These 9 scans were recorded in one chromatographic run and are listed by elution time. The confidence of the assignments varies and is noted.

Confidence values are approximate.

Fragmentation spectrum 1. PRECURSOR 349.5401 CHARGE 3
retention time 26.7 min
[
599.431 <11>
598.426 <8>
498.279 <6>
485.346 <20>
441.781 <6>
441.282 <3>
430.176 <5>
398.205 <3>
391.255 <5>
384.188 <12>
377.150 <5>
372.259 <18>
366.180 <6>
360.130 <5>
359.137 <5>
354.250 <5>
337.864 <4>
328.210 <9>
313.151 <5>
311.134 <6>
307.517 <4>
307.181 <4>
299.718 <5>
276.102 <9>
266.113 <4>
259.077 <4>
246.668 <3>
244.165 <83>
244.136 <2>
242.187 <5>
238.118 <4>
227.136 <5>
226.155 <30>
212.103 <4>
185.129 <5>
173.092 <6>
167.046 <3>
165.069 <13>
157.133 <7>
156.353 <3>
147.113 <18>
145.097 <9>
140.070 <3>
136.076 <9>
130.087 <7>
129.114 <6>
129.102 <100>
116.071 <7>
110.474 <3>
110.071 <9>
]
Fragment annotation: y1 147.11; y2 244.17; y3 372.26; y4 485.35; y5 598.43; y5 2+ 299.72; b2 276.10; b3 377.15; y1-H2O 129.10; y1-NH3 130.09; y2-H2O 226.16; y2-NH3 227.14; y3-H2O 354.25; y8-NH3 2+ 441.28; b2-CH4SO 212.10; b2-NH3 259.08; b3-CH4SO 313.15; b3-H2O 359.14; b4-CH4SO 384.19; b4-H2O 430.18; y8-NH3 2+ isotope 441.78; y5 isotope 599.43
Top hit: M[+15.9949]QTALLKPK at M+1, probability 99%
Calculated mass: 1044.6002 Da
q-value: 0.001
Source protein: DNA-directed RNA polymerase subunit alpha (rpoA, Q1LI63)
Measured neutral mass: 1045.598 Da (M+1 peak)
Residues whose order the peaks leave open: M1-Q2

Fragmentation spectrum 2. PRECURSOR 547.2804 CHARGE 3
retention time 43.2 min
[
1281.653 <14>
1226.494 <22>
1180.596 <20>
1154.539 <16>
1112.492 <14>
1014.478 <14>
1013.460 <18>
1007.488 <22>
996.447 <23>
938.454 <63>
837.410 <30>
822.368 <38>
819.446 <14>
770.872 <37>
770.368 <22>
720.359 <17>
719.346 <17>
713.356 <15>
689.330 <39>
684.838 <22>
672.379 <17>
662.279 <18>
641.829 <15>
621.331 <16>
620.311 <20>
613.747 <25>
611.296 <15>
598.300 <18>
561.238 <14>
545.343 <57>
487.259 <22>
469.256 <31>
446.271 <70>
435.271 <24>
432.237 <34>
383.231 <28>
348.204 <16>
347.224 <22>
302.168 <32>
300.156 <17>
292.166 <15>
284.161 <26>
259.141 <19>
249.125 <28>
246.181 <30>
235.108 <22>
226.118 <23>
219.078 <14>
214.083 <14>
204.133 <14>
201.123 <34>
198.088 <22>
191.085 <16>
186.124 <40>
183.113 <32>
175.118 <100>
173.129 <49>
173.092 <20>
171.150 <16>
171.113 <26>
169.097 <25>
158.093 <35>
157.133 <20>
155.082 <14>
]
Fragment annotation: y1 175.12; y3 435.27; y5 621.33; y7 837.41; y8 938.45; y10 1180.60; y11 1281.65; y12 2+ 684.84; y13 2+ 720.36; b2 201.12; y1-NH3 158.09; y5-H2O 2+ 302.17; b2-H2O 183.11; a2 173.13
Top hit: VTASTGK[+57.0215]TSEADFLR, probability 75%
Measured neutral mass: 1638.819 Da

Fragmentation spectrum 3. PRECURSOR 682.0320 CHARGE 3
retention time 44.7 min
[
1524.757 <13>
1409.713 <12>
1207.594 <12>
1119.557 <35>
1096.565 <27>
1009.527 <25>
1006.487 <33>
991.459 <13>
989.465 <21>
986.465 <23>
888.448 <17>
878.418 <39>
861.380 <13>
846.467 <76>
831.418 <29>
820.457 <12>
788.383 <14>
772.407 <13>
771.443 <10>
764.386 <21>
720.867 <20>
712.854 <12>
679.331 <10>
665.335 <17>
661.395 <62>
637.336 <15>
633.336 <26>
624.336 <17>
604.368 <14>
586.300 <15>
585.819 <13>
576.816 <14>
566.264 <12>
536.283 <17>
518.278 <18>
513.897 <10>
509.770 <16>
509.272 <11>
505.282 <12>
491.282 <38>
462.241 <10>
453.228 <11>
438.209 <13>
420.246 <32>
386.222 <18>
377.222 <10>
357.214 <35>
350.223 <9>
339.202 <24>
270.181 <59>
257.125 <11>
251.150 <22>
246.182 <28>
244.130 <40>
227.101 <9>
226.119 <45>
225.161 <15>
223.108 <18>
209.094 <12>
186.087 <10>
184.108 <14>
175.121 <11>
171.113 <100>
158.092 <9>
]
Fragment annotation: y2 246.18; y4 420.25; y5 491.28; y6 604.37; y7 661.40; y9 846.47; y10 1009.53; y11 1096.57; y13 1409.71; y14 1524.76; y15 2+ 831.42; b2 171.11; b3 270.18; b7 820.46; b9 2+ 518.28; b13 2+ 720.87; y8-H2O 771.44; y8-NH3 772.41; y8-H2O 2+ 386.22; y12-NH3 1207.59; b9-H2O 2+ 509.27; b9-NH3 2+ 509.77; internal-GQ-CO 158.09; internal-GQ 186.09; internal-LH 251.15; internal-HDK[+57.0215] 438.21; internal-HDK[+57.0215]Q 566.26
Top hit: VAVLHDK[+57.0215]QSYGQGIASSVK, probability 60%; alternatively VAVLH[+57.0215]DKQSYGQGIASSVK, probability 10%
Measured neutral mass: 2043.074 Da

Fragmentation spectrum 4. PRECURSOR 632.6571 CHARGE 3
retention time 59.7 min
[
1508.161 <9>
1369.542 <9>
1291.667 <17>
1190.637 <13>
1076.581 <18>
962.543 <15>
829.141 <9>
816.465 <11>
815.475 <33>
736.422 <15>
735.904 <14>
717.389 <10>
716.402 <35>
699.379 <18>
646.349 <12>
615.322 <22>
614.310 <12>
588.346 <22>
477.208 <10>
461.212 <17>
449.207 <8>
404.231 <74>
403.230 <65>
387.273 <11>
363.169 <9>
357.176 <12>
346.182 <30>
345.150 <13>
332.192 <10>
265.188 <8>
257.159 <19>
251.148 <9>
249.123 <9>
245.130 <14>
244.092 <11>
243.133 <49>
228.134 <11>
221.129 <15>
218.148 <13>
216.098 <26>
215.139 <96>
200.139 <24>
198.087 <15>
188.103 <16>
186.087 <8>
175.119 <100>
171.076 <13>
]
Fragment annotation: y2 218.15; y3 332.19; y4 403.23; y5 588.35; y6 716.40; y7 815.48; y8 962.54; y9 1076.58; y10 1190.64; y11 1291.67; y11 2+ 646.35; b2 243.13; b3 357.18; y2-H2O 200.14; y6-NH3 699.38; a2 215.14; internal-AN 186.09; internal-NT-CO 188.10; internal-NT-H2O 198.09; internal-NT 216.10; internal-TF-CO 221.13; internal-VQ 228.13; internal-EN 244.09; internal-TF 249.12; internal-K[+57.0215]A 257.16; internal-FTNN 477.21
Top hit: LENTFTNNFVQK[+57.0215]ANAK, probability 90%
Calculated mass: 1894.9537 Da
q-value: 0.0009
Source protein: ABC-type transporter, periplasmic component (Rmet_2122, Q1LLH5)
Measured neutral mass: 1894.949 Da
Residues whose order the peaks leave open: L1-E2, T4-F5, A15-K16

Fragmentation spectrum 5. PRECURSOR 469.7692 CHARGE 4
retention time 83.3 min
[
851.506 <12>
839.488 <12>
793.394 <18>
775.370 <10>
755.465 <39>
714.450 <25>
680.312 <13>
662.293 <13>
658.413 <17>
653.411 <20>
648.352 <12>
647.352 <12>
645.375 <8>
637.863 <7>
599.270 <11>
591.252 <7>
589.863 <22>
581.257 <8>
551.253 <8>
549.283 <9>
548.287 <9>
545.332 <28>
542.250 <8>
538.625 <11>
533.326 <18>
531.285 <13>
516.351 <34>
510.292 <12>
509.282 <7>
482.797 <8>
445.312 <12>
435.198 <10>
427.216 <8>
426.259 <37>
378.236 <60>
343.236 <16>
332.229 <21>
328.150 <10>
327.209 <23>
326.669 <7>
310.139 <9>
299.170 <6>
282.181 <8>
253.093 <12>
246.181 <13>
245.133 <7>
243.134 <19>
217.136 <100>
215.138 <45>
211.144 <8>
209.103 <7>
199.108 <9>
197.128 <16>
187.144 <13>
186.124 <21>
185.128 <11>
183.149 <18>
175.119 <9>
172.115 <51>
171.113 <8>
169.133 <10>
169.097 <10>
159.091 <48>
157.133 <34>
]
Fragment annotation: y2 246.18; y3 343.24; y7 714.45; y8 851.51; y8 2+ 426.26; y9 2+ 482.80; y10 2+ 533.33; y11 2+ 589.86; y16 2+ 839.49; b2 199.11; b3 328.15; b4 427.22; b5 542.25; b6 599.27; b3-H2O 310.14; b6-H2O 581.26; b7-H2O 680.31; b8-H2O 793.39; a2 171.11
Top hit: PTEVDGVLTLHGVSKPVK, probability 99%
Calculated mass: 1875.0466 Da
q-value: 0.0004
Source protein: Polyprenyl-pyrophosphate binding protein (yceI, Q1LJ50)
Measured neutral mass: 1875.048 Da
Termini: one end was not made by the enzyme
Residues whose order the peaks leave open: P1-T2, G12-K15, V17-K18

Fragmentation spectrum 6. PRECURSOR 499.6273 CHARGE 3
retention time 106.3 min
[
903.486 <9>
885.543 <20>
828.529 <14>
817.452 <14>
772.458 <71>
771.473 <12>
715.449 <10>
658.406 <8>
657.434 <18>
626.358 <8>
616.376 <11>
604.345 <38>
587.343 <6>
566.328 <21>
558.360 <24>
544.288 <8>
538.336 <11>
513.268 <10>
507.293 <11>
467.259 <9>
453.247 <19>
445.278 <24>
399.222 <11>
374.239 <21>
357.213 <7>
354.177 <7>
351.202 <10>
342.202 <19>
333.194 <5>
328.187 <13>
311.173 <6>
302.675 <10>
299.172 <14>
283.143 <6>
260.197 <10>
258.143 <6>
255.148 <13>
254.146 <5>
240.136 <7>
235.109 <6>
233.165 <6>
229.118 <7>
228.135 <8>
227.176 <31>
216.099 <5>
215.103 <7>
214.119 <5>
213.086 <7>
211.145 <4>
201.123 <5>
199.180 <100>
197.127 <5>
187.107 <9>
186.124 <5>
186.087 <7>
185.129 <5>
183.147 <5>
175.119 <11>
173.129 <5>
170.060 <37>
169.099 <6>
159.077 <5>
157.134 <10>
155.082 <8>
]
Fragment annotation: y3 351.20; y5 507.29; y5 2+ 254.15; y6 604.35; y6 2+ 302.68; y9 817.45; b2 197.13; b5 453.25; b6 566.33; a6 538.34
Top hit: VPAANIIGGVPGVGFK at M+1, probability 90%
Calculated mass: 1494.8558 Da
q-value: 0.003
Source protein: Acyl-CoA dehydrogenase-like protein (Rmet_5908, Q1LAQ9)
Measured neutral mass: 1495.860 Da (M+1 peak)
Residues whose order the peaks leave open: V1-P2, A3-N5, G8-V10, G12-V13, G14-K16

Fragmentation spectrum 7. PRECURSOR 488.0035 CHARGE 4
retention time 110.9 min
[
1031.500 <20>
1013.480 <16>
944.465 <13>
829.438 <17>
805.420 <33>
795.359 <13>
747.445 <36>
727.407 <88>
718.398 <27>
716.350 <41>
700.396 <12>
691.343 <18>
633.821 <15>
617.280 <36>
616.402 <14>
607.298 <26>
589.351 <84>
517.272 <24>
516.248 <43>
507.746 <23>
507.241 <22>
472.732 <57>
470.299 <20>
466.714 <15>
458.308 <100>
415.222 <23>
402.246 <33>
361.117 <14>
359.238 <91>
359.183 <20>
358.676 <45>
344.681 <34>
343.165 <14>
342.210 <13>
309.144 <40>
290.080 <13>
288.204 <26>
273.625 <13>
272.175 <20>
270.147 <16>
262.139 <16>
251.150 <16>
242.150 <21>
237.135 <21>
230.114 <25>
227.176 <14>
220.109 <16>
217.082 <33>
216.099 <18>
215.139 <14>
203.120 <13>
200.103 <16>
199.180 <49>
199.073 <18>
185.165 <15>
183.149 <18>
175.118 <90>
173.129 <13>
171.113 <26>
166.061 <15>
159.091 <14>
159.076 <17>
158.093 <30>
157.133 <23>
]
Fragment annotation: y1 175.12; y2 288.20; y3 359.24; y4 458.31; y5 589.35; y6 718.40; y7 805.42; b2 237.14; b5 2+ 273.63; b6 617.28; b6 2+ 309.14; b7 716.35; b7 2+ 358.68; b8 829.44; b8 2+ 415.22; b9 944.47; b9 2+ 472.73; b10 1031.50; b10 2+ 516.25; y1-NH3 158.09; y3-NH3 342.21; b10-H2O 1013.48; b10-H2O 2+ 507.24; b12-H2O 2+ 607.30; internal-AV 171.11; internal-SE-H2O 199.07; internal-SE 217.08; b10-H2O 2+ isotope 507.75
Top hit: VHN[+0.9840]GHAVLDSISEMVALR, probability 95%
Calculated mass: 1947.9836 Da
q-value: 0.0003
Source protein: Peptidase M20 dimerisation domain-containing protein (Rmet_4890, Q1LDM4)
Measured neutral mass: 1947.985 Da
Residues whose order the peaks leave open: V1-H2, N3-H5

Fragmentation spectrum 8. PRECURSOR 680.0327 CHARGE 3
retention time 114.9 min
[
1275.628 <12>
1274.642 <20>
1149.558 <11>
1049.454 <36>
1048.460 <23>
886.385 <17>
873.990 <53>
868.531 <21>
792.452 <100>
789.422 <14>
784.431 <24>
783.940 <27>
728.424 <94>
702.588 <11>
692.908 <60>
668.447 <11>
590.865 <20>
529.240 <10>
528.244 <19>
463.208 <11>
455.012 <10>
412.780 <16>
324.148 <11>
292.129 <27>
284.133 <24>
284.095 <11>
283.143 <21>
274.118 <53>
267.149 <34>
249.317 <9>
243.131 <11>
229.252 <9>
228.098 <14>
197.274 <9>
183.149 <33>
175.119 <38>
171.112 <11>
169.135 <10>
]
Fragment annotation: y1 175.12; y6 668.45; y7 2+ 412.78; y10 2+ 590.87; y12 2+ 692.91; y13 2+ 728.42; y14 2+ 792.45; y15 2+ 873.99; b3 292.13; y14-NH3 2+ 783.94; b3-H2O 274.12; internal-VA 171.11
Top hit: GSFYQAGFLNERPLVALR, probability 90%
Calculated mass: 2037.0796 Da
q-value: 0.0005
Source protein: Formate dehydrogenase-specific chaperone (torD, Q1LJP0)
Measured neutral mass: 2037.076 Da
Termini: one end was not made by the enzyme
Residues whose order the peaks leave open: G1-F3, G7-F8, L9-E11, P13-L17

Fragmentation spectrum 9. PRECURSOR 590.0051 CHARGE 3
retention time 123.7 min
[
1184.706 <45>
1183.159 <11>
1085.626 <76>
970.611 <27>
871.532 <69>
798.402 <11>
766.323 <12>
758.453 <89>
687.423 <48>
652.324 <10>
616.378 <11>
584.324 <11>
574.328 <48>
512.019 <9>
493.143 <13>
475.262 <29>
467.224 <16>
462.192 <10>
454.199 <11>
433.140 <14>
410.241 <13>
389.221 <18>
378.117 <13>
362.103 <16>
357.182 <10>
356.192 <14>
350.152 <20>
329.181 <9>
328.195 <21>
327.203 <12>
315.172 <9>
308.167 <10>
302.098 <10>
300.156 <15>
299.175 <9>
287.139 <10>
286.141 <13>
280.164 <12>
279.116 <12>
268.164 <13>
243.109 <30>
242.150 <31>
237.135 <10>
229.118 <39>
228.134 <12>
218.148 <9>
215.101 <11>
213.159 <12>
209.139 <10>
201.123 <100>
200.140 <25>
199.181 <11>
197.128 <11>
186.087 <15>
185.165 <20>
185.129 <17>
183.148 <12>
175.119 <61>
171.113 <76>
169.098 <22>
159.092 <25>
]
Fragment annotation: y1 175.12; y3 475.26; y4 574.33; y5 687.42; y6 758.45; y7 871.53; y8 970.61; y9 1085.63; y10 1184.71; b2 229.12; b3 286.14; b4 357.18; b8 798.40; b5-NH3 454.20; a2 201.12; a4 329.18; prec-NH3 3+ 584.32; internal-IA 185.13; internal-LV-CO 185.17; internal-AN 186.09; internal-NL-CO 200.14; internal-LV 213.16; internal-NL 228.13; internal-GAN 243.11; internal-NLV 327.20; internal-GANL 356.19
Top hit: VEGANLVDVIALVK[+57.0215]DR, probability 70%
Measured neutral mass: 1766.993 Da

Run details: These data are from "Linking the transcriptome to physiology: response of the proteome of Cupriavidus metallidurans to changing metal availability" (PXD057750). The sample derives from Cupriavidus metallidurans CH34. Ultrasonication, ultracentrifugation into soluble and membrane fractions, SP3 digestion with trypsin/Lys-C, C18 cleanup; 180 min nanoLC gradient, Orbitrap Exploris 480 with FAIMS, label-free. enzyme=trypsin. Instrument = Orbitrap Exploris 480; fragmentation = HCD.